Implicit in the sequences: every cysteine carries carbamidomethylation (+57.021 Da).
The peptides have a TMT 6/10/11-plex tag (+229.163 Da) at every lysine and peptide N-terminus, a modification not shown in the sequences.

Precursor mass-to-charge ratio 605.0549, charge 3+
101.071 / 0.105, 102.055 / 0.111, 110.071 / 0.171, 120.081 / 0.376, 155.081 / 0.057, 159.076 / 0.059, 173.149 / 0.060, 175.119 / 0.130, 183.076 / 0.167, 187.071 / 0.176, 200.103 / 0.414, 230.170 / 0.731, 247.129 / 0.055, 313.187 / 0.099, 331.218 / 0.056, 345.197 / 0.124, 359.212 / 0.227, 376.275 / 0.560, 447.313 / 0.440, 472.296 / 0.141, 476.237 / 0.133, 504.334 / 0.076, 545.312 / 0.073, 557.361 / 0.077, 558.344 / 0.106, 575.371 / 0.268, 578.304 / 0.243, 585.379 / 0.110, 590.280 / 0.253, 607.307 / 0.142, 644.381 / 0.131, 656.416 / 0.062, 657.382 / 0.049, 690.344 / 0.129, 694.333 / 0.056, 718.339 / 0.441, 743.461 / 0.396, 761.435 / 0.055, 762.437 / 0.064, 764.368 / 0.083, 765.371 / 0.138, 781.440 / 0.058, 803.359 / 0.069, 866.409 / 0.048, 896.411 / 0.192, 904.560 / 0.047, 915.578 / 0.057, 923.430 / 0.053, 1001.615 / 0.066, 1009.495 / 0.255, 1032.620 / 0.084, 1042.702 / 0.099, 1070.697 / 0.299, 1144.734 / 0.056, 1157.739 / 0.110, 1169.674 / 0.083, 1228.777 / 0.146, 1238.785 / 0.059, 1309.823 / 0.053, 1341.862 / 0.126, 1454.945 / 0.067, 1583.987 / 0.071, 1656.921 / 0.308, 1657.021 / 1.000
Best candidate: EILAGKPAAQK
Reliability: almost certain, 99%
Modified residues: only the fixed ones | Formula: C74[13C]12H148N17[15N]3O21 | Monoisotopic mass: 1812.1442 Da | Explained intensity: 37% | Stretches of unproven order: G5-K6, P7-A8
Labelled peaks: y1 at 376.275; y2 at 504.334; y3 at 575.371; y5 at 743.461; y7 at 1157.739; y8 at 1228.777; y9 at 1341.862; y10 at 1454.945; b1 at 359.212; b2 at 472.296; b3 at 585.379; b4 at 656.416; b6 at 1070.697; b8 at 1238.785; b9 at 1309.823; y3-H2O at 557.361; y3-NH3 at 558.344; a1 at 331.218; a6 at 1042.702; imm Q at 101.071; imm E at 102.055; whole tag at 230.170

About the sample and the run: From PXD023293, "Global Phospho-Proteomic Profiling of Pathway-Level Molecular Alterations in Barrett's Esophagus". Sample: Homo sapiens. Sample conditions: material: esophageal biopsy; multiplexed: Barrett's esophagus, paired adjacent normal and non-Barrett's control biopsies. Cleavage enzyme: trypsin. Spectra were acquired on Q Exactive HF-X. Note that fragments of known charge are reported as if singly charged.